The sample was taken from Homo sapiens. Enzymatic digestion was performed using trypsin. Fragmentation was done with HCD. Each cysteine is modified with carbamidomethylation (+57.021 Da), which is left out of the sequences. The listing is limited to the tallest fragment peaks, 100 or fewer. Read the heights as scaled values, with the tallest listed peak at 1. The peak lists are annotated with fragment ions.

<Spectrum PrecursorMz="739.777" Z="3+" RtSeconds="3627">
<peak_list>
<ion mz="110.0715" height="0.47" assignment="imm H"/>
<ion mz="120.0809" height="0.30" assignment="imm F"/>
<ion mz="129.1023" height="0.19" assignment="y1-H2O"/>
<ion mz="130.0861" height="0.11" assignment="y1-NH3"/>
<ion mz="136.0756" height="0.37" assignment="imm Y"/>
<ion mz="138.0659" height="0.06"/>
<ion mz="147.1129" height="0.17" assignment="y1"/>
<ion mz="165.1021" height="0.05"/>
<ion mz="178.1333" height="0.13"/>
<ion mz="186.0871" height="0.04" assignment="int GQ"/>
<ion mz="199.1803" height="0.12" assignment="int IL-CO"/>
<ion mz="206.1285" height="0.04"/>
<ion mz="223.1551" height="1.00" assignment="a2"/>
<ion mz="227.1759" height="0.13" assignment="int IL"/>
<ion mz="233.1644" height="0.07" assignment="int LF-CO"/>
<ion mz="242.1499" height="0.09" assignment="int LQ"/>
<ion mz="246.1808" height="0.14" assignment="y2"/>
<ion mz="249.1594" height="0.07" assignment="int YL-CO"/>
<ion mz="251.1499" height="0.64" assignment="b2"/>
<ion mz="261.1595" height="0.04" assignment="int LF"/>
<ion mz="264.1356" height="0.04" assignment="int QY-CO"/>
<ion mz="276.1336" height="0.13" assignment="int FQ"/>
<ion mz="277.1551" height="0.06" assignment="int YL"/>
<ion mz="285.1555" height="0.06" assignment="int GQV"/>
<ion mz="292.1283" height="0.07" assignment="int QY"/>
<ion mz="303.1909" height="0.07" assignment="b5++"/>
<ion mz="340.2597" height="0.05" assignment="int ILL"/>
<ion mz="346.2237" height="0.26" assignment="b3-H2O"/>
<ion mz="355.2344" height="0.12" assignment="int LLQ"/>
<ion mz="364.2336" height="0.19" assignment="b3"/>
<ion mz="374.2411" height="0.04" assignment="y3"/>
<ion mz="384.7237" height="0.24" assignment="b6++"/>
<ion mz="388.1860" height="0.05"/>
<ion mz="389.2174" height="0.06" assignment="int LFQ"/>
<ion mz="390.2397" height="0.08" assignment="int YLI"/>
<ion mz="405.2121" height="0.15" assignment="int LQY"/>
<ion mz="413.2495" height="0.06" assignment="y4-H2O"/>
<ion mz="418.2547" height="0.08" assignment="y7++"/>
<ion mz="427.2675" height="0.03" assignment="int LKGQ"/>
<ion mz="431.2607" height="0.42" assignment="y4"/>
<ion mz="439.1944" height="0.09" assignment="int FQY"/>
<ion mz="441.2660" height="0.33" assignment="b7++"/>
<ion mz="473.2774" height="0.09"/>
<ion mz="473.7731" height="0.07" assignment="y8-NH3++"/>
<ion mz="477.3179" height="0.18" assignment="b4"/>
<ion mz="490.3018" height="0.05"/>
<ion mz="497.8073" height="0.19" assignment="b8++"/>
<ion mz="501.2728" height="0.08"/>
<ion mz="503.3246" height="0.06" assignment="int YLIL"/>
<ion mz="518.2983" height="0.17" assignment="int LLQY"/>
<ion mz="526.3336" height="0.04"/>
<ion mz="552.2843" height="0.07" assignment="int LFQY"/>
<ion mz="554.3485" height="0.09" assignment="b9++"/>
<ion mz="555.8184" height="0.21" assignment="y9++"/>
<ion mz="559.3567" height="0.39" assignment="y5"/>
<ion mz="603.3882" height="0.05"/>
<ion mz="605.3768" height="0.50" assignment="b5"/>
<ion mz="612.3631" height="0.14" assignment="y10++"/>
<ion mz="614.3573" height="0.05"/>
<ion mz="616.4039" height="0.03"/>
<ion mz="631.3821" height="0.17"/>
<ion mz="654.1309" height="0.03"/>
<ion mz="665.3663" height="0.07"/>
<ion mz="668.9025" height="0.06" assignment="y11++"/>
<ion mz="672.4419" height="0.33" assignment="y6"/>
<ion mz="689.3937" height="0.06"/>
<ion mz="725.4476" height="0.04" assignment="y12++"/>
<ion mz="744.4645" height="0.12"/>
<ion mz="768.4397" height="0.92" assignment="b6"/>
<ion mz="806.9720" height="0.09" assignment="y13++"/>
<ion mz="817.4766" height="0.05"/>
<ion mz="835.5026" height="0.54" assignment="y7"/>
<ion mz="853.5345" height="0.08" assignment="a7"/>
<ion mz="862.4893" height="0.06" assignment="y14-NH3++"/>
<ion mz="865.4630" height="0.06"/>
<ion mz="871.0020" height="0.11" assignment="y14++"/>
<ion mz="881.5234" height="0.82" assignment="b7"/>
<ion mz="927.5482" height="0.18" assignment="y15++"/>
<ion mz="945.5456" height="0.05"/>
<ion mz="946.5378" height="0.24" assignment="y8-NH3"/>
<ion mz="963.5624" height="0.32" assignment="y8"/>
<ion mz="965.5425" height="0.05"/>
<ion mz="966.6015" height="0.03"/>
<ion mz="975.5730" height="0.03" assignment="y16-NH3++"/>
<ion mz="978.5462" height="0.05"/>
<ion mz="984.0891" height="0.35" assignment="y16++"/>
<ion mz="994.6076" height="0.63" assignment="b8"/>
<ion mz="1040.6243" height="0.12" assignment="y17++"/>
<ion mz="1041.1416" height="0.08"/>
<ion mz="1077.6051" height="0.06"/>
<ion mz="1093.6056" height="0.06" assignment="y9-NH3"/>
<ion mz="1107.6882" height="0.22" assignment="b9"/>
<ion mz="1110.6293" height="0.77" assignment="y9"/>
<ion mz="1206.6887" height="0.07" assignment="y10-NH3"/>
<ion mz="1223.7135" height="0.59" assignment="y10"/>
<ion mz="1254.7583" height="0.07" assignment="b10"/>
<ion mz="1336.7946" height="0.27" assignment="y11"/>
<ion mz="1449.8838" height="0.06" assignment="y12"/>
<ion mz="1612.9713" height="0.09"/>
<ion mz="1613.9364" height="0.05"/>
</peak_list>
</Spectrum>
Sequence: HILLQYLILFQYLKGQVK
Match confidence: high, 99%
Share of listed intensity explained: 90%
Source protein: THO complex subunit 1 (THOC1, Q96FV9)
Organism: Homo sapiens
Precursor neutral mass: 2216.309 Da